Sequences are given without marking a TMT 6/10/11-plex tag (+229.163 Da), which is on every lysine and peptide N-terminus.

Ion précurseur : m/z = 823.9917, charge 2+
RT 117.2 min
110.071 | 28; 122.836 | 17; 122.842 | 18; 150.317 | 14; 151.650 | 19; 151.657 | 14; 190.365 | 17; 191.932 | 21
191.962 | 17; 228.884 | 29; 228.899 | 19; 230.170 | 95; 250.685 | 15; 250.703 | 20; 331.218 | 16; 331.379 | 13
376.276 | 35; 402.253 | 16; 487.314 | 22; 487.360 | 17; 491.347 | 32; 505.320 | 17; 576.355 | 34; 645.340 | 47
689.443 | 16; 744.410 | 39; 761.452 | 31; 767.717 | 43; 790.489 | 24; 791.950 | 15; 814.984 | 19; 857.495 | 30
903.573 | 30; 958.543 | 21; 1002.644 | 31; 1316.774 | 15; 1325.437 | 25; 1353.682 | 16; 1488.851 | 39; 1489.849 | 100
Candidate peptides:
* TAQDVLTLAEK, 0.99
Formula: C67[13C]8H129N15[15N]2O23
Mass error: +2.0 ppm
Bond coverage: 9 of 10
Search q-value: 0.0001
Order not fixed by the main ion series: Q3-D4
Annotation:
| m/z | ion |
|---|---|
| 376.276 | y1 |
| 505.320 | y2 |
| 576.355 | y3 |
| 689.443 | y4 |
| 790.489 | y5 |
| 903.573 | y6 |
| 1002.644 | y7 |
| 1316.774 | y10 |
| 331.218 | b1 |
| 402.253 | b2 |
| 645.340 | b4 |
| 744.410 | b5 |
| 857.495 | b6 |
| 958.543 | b7 |
| 814.984 | parent-H2O 2+ |
| 230.170 | intact tag |

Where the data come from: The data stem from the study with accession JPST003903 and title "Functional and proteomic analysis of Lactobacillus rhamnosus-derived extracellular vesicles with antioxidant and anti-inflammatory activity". Sample organism: Lacticaseibacillus rhamnosus. Experimental condition: strain: BS-Pro-8 (KCTC 15876BP); material: bacterial vesicles (extracellular vesicles and cell-derived vesicles, pooled); method: TMT 6-plex, nano-LC C18, Orbitrap Exploris 480; tmt channels: extracellular vesicles and cell-derived vesicles. Proteolytic enzyme: trypsin. Precursor fragmentation: HCD.